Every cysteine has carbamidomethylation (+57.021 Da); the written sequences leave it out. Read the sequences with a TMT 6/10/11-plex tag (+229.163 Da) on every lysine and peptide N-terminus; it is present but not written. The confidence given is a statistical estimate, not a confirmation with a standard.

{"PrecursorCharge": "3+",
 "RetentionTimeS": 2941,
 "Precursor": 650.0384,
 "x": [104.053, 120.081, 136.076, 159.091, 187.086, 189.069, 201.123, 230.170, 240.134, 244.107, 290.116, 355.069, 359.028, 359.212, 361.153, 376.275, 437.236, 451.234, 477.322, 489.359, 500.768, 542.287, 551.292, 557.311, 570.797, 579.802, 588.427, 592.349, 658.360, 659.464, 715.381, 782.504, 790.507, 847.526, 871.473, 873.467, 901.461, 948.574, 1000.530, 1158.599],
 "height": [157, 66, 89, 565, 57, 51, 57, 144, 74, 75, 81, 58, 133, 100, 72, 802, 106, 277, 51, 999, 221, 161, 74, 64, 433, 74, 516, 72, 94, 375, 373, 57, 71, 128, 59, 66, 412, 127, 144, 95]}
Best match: EPTTGWVTGMAVIK
Reliability: almost certain, 99%
PTMs: only the fixed ones; Elemental formula: C83[13C]8H148N18[15N]2O24S; Calculated monoisotopic mass: 1947.0905 Da; Precursor error: +1.5 ppm; Explained intensity: 73%; Backbone bonds with an ion: 12 of 13; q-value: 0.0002
Labelled peaks: 376.275 -> y1, 489.359 -> y2, 588.427 -> y3, 659.464 -> y4, 790.507 -> y5, 847.526 -> y6, 948.574 -> y7, 359.212 -> b1, 557.311 -> b3, 658.360 -> b4, 715.381 -> b5, 901.461 -> b6, 1000.530 -> b7, 1158.599 -> b9, 873.467 -> a6, 189.069 -> internal GM, 201.123 -> internal VT, 244.107 -> internal GW, 290.116 -> internal TGM, 361.153 -> internal TGMA, 104.053 -> M immonium, 159.091 -> W immonium, 230.170 -> intact tag

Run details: The biological source of the sample is Oceanidesulfovibrio marinus. Experimental condition: run type: fraction series; strain: CS1; material: cells. For digestion, trypsin was used. Setup: Q Exactive Plus, HCD.